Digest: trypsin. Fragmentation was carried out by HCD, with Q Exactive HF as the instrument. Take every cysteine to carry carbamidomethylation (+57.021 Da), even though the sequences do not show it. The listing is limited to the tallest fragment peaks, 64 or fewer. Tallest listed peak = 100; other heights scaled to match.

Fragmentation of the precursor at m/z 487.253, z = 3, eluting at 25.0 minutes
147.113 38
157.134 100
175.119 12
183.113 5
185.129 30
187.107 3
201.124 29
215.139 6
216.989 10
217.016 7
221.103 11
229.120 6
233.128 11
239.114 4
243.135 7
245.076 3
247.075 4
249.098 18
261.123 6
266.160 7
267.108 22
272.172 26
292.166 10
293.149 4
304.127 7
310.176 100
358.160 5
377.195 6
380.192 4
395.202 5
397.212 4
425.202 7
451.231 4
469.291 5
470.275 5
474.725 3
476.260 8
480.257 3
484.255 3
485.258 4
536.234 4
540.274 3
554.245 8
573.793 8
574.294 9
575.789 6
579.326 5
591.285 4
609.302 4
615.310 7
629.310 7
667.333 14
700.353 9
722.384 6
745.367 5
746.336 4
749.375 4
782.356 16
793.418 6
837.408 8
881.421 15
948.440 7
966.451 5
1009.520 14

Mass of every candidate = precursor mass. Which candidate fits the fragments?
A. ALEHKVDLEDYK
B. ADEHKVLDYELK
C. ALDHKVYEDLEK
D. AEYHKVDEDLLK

A - ALEHKVDLEDYK. In terms of matched b and y ions, the counts are 15 for A, 4 for B, 2 for C and 2 for D.

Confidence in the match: very high
Fragment assignments: 310.176 is y(2); 157.134 is a(2); 147.113 is y(1); 185.129 is b(2); 201.124 is internal DL-CO; 267.108 is internal EH; 249.098 is internal EH-H2O; 782.356 is y(6); 881.421 is y(7); 667.333 is y(5); 1009.520 is y(8); 292.166 is y(2)-H2O; 574.294 is y(9)^2 isotope; 554.245 is y(4); 573.793 is y(9)^2; 243.135 is internal LE; 425.202 is y(3); 266.160 is internal HK; 629.310 is y(10)-H2O^2; 229.120 is internal DL; 575.789 is b(10)^2; 793.418 is b(7); 215.139 is internal LE-CO; 377.195 is internal EHK-H2O; 579.326 is b(5); 395.202 is internal EHK; 358.160 is internal DLE; 451.231 is b(4); 239.114 is internal EH-CO; 397.212 is b(7)^2; 380.192 is internal LEH; 536.234 is y(4)-H2O; 293.149 is y(2)-NH3; 480.257 is internal HKVD; 245.076 is internal ED